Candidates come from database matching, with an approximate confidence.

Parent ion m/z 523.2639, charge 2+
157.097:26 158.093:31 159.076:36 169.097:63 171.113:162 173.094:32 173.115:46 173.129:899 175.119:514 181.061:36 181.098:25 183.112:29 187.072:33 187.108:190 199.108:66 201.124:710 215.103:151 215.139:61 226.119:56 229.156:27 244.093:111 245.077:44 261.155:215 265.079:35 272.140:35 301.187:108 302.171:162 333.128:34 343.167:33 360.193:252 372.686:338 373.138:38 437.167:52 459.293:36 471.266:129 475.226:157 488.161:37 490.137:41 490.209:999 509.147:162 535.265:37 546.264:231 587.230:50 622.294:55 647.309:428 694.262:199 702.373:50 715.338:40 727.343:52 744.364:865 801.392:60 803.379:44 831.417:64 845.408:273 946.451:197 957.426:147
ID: SITPTADANR
Estimated probability: 0.90
Modifications: none; Molecular formula: C42H72N14O17; Theoretical neutral mass: 1044.5200 Da; Matched intensity: 57%; Bond coverage: 6 of 9; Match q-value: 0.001; Residues the ladder does not order: S1-I2, D7-N9
Matched peaks: 158.09 y1-NH3+, 159.08 internal AD-CO, 171.11 internal TP-CO, 173.09 internal TA, 173.13 a2+, 175.12 y1+, 181.10 internal TP-H2O, 183.11 b2-H2O+, 187.07 internal AD, 199.11 internal TP, 201.12 b2+, 215.14 internal IT, 302.17 b3+, 372.69 y7++, 475.23 y4+, 546.26 y5+, 647.31 y6+, 727.34 y7-NH3+, 744.36 y7+, 845.41 y8+

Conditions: Enzyme: trypsin. MS used: Q Exactive.